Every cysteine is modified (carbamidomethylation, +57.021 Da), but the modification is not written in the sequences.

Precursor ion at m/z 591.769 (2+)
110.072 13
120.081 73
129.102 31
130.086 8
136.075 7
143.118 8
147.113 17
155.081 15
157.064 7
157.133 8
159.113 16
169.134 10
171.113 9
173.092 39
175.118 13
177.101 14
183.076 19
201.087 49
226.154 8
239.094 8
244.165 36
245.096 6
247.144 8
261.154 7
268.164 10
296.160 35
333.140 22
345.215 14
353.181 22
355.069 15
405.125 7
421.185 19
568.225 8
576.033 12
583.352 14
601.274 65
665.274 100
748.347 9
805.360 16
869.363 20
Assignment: EALGFPM(+15.99)CNK [99%]
Chemical formula: C50H79N13O16S2 | Calculated monoisotopic mass: 1181.5209 Da | Intensity explained: 72% | Cleavages seen: 7 of 9 | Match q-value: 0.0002 | Residues the ladder does not order: E1-A2, G4-F5
Labelled peaks:
110.072 13 unassigned
120.081 73 F immonium
129.102 31 y1-H2O
130.086 8 y1-NH3
136.075 7 unassigned
143.118 8 internal LG-CO
147.113 17 y1
155.081 15 unassigned
157.064 7 unassigned
157.133 8 unassigned
159.113 16 unassigned
169.134 10 unassigned
171.113 9 internal LG
173.092 39 a2
175.118 13 unassigned
177.101 14 unassigned
183.076 19 b2-H2O
201.087 49 b2
226.154 8 unassigned
239.094 8 unassigned
244.165 36 unassigned
245.096 6 internal PM(+15.99)
247.144 8 unassigned
261.154 7 y2
268.164 10 unassigned
296.160 35 b3-H2O
333.140 22 y5²⁺
345.215 14 unassigned
353.181 22 b4-H2O
355.069 15 unassigned
405.125 7 internal PM(+15.99)C
421.185 19 y3
568.225 8 y4
576.033 12 unassigned
583.352 14 unassigned
601.274 65 y5-CH4SO
665.274 100 y5
748.347 9 y6-CH4SO
805.360 16 y7-CH4SO
869.363 20 y7

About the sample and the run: The digest was prepared with trypsin. Precursors were fragmented using HCD; instrument: Q Exactive.